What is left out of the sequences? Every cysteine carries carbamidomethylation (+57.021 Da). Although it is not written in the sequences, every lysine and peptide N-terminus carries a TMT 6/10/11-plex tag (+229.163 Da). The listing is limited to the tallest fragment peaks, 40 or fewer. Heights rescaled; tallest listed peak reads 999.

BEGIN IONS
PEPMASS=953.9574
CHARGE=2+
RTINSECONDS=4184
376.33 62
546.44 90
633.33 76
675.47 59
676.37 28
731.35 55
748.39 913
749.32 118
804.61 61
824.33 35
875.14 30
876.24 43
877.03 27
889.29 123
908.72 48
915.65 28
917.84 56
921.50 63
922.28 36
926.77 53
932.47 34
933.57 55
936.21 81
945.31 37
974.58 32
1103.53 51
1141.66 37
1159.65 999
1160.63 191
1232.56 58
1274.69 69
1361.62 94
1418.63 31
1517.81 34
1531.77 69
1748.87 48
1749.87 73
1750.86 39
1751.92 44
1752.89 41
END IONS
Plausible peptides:
- CNEDPEEEEGLK: firm
Modified residues: only the fixed ones; Chemical formula: C73[13C]8H129N17[15N]2O31S; Error: -1.5 ppm; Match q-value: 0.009; Neutral mass: 1905.900 Da
Fragment assignments:
1159.65,y(8)
748.39,b(4)
1160.63,y(8)+i
749.32,b(4)+i
1361.62,b(9)
546.44,y(3)
633.33,b(3)
1531.77,b(11)
1274.69,y(9)
376.33,y(1)
804.61,y(5)
675.47,y(4)
1232.56,b(8)
933.57,y(6)
731.35,b(4)-NH3
1103.53,b(7)
1141.66,y(8)-H2O
1517.81,y(11)
974.58,b(6)
1418.63,b(10)
676.37,y(4)+i
915.65,y(6)-H2O

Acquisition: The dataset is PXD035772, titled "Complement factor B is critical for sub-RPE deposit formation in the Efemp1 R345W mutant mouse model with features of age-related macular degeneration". Derived from Mus musculus. Proteolysis: trypsin. Fragment spectra were generated by CID and measured on Orbitrap Fusion Lumos. Low-resolution MS/MS; allow 0.5 m/z on fragment masses.